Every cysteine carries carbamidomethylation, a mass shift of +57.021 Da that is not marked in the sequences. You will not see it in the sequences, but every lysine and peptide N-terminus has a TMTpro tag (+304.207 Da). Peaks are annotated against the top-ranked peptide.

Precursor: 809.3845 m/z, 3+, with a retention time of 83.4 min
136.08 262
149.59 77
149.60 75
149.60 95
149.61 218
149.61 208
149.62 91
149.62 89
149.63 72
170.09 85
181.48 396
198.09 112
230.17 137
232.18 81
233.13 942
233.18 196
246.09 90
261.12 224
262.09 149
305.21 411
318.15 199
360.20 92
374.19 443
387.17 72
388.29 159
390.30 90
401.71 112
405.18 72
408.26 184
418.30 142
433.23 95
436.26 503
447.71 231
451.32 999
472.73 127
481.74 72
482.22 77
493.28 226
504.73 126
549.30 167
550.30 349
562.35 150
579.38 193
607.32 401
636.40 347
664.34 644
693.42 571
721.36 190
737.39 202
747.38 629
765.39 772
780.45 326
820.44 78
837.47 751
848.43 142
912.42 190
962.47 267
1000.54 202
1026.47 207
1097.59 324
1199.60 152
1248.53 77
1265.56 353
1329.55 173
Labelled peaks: 451.32 -> y1 +K, 579.38 -> y2 +Q, 636.40 -> y3 +G, 693.42 -> y4 +G, 780.45 -> y5 +S, 837.47 -> y6 +G, 1000.54 -> y7 +Y, 1097.59 -> y8 +P, 549.30 -> y8++, 436.26 -> b1 +M, 493.28 -> b2 +G, 550.30 -> b3 +G, 607.32 -> b4 +G, 664.34 -> b5 +G, 765.39 -> b6 +T, 912.42 -> b7 +M(+15.99), 1026.47 -> b8 +N, 1329.55 -> b11 +MGD, 562.35 -> y2-NH3, 820.44 -> y6-NH3, 747.38 -> b6-H2O, 848.43 -> b7-CH4SO, 962.47 -> b8-CH4SO, 1265.56 -> b11-CH4SO, 408.26 -> a1, 737.39 -> a6, 233.13 -> int(PY-CO), 246.09 -> int(NM), 261.12 -> int(PY), 262.09 -> int(M(+15.99)N), 318.15 -> int(PYG), 405.18 -> int(PYGS), 136.08 -> immonium Y, 305.21 -> tag ion
Sequence: MGGGGTM(+15.99)NMGDPYGSGGQK
Conf.: near certain, 99%
Modifications: oxidation on M7
Elemental formula: C87[13C]14H162N24[15N]4O34S3
Monoisotopic mass: 2425.1321 Da
Matched intensity: 74%
Source protein: Splicing factor, proline- and glutamine-rich (Sfpq, Q8VIJ6)
Protein positions: 604-622

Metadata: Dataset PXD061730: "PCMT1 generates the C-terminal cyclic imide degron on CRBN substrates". Species in the dataset: Homo sapiens and Mus musculus. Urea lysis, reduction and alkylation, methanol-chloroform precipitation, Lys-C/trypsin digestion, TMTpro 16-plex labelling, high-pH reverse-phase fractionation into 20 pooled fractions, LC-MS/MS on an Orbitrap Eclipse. The sample: run type: fraction series; material: hippocampus; tmt channels: wild type and Crbn knockout mice (4 each); fraction: 7. Protease for the digest: trypsin. Setup: Orbitrap Eclipse, HCD.